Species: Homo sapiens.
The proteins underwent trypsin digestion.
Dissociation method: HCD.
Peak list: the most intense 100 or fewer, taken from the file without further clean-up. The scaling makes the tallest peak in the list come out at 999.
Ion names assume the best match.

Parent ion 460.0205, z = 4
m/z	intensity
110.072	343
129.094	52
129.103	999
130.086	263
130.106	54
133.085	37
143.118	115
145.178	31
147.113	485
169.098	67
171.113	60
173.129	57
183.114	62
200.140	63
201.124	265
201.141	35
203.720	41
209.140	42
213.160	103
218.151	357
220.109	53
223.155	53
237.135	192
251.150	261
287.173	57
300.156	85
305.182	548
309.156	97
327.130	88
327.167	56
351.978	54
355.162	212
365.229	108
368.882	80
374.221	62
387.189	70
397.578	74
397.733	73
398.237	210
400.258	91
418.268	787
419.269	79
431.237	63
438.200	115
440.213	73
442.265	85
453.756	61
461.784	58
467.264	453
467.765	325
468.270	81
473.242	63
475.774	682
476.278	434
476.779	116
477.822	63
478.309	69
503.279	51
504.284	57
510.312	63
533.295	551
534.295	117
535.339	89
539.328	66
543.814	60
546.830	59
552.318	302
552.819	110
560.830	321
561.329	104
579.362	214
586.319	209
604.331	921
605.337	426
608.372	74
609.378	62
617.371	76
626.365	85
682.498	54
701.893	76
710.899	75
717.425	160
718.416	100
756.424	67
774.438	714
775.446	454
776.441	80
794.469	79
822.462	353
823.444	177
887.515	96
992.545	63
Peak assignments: 147.113 [y1], 218.151 [y2], 305.182 [y3], 418.268 [y4], 533.295 [y5], 604.331 [y6], 717.425 [y7], 774.438 [y8], 887.515 [y9], 473.242 [b5], 586.319 [b6], 475.774 [b9 2+], 560.830 [b11 2+], 374.221 [b11 3+], 617.371 [b12 2+], 129.103 [y1-H2O], 130.086 [y1-NH3], 200.140 [y2-H2O], 201.124 [y2-NH3], 287.173 [y3-H2O], 400.258 [y4-H2O], 756.424 [y8-H2O], 504.284 [y10-NH3 2+], 169.098 [b2-NH3], 355.162 [b4-NH3], 398.237 [b8-H2O 2+], 467.264 [b9-NH3 2+], 552.318 [b11-NH3 2+], 608.372 [b12-H2O 2+], 701.893 [b14-NH3 2+], 143.118 [LG-CO internal], 171.113 [LG internal], 209.140 [VH-CO internal], 223.155 [HL-CO internal], 237.135 [VH internal], 251.150 [HL internal], 300.156 [IAD internal], 365.229 [KVH internal], 387.189 [ADLS internal], 110.072 [imm(H)], 130.106 [y1-H2O isotope], 419.269 [y4 isotope], 467.765 [b9-NH3 2+ isotope], 468.270 [b9-NH3 2+ 2nd isotope], 476.278 [b9 2+ isotope], 476.779 [b9 2+ 2nd isotope], 534.295 [y5 isotope], 552.819 [b11-NH3 2+ isotope], 561.329 [b11 2+ isotope], 605.337 [y6 isotope], 775.446 [y8 isotope]
ID: KGGETLKVHLGIADLSAK
Confidence: 99%
Runners-up: none found
Modifications: none; Protein's organism: Homo sapiens; Order not fixed by the main ion series: K1-T5, K7-H9